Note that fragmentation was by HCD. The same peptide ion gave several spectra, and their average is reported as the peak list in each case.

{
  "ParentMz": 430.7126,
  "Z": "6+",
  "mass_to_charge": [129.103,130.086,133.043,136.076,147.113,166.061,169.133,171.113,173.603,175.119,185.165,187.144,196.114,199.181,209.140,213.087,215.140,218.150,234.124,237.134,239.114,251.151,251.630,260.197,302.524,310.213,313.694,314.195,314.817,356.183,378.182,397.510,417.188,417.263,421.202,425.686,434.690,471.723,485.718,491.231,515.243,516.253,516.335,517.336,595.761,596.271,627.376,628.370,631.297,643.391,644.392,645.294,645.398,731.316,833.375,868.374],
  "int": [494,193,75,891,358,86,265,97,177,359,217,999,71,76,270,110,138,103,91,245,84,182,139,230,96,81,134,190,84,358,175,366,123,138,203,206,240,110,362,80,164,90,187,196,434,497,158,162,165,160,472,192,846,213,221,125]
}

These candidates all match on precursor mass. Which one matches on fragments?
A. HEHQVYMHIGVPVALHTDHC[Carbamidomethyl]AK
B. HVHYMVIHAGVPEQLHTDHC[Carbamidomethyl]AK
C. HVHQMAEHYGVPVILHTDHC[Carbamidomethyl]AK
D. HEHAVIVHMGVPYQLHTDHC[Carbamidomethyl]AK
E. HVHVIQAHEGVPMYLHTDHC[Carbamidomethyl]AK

The answer is C. Matched b and y ions stand at 9 for A, 9 for B, 16 for C, 8 for D and 10 for E.

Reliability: almost certain, 99%
Assignments: [(129.10, "y1-H2O"), (130.09, "y1-NH3"), (133.04, "immonium C(cam)"), (136.08, "immonium Y"), (147.11, "y1"), (209.14, "a2"), (218.15, "y2"), (237.13, "b2"), (239.11, "HT internal"), (251.15, "LH internal"), (251.63, "b4++"), (310.21, "PVI internal"), (356.18, "b3-H2O"), (378.18, "y3"), (397.51, "b10+++"), (417.19, "b7++"), (425.69, "y7-H2O++"), (434.69, "y7++"), (485.72, "b8++"), (491.23, "y8++"), (515.24, "y4"), (516.25, "y4 isotope"), (595.76, "b10++"), (596.27, "b10++ isotope"), (645.29, "b11++"), (731.32, "y6"), (833.38, "b7"), (868.37, "y7")]